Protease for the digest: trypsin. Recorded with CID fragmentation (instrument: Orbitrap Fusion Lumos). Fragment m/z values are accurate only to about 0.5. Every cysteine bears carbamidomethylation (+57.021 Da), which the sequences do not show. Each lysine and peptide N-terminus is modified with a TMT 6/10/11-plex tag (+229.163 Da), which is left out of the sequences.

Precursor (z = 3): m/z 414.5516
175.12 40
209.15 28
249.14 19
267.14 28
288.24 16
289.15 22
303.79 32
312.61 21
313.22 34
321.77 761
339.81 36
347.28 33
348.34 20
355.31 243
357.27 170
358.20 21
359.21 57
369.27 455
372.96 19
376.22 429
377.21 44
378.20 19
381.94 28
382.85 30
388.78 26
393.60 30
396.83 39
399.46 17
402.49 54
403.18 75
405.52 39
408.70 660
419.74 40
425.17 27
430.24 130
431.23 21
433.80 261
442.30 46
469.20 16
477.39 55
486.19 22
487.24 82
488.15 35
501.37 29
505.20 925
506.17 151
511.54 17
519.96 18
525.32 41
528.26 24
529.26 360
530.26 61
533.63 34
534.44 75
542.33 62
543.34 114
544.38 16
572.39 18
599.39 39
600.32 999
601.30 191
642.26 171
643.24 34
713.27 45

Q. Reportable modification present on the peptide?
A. Modifications to report: none.

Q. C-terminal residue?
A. It is arginine (R).

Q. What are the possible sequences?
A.
* EAVAHESNR (prob. 0.99)

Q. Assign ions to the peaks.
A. y1 (175.12) | y2 (289.15) | y5²⁺ (321.77) | y6²⁺ (357.27) | b1 (359.21) | b5²⁺ (369.27) | y3 (376.22) | y3 M+1 (377.21) | parent-H2O³⁺ (408.70) | b2 (430.24) | b2 M+1 (431.23) | b6²⁺ (433.80) | y8²⁺ (442.30) | a3 (501.37) | y4 (505.20) | y4 M+1 (506.17) | b3 (529.26) | b3 M+1 (530.26) | b4 (600.32) | b4 M+1 (601.30) | y5 (642.26) | y5 M+1 (643.24) | y6 (713.27)